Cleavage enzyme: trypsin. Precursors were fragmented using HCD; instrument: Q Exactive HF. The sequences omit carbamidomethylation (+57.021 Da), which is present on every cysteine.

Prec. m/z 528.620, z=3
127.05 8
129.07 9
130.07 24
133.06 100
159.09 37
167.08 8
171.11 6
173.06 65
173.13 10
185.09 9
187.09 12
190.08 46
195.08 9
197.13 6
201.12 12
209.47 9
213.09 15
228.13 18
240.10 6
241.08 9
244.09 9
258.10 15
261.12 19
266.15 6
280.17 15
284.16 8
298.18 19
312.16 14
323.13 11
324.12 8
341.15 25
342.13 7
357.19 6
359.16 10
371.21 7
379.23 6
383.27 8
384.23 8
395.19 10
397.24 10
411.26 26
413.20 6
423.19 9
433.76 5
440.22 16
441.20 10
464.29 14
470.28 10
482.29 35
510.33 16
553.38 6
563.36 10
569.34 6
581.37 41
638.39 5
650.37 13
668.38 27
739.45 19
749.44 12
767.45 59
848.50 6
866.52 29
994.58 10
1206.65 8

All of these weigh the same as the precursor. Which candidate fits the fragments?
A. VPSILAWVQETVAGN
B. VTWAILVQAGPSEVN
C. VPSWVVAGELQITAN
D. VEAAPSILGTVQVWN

Candidate A, VPSILAWVQETVAGN.

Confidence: confident
Matched peaks: int. AG 129.07; y1 133.06; imm W 159.09; int. PS-H2O 167.08; int. VA 171.11; y2-NH3 173.06; int. SI-CO 173.13; int. PS 185.09; y2 190.08; b2 197.13; int. SI 201.12; int. VQ 228.13; y3-NH3 244.09; y3 261.12; b3-H2O 266.15; int. PSI-H2O 280.17; b3 284.16; int. PSI 298.18; int. QET-H2O 341.15; int. QET 359.16; int. LAW 371.21; b4-H2O 379.23; b4 397.24; int. PSIL 411.26; int. LAWV 470.28; b5 510.33; b6-H2O 563.36; b6 581.37; int. PSILAW 668.38; a7 739.45; b7-H2O 749.44; b7 767.45; b8-H2O 848.50; b8 866.52; b9 994.58; b11-H2O 1206.65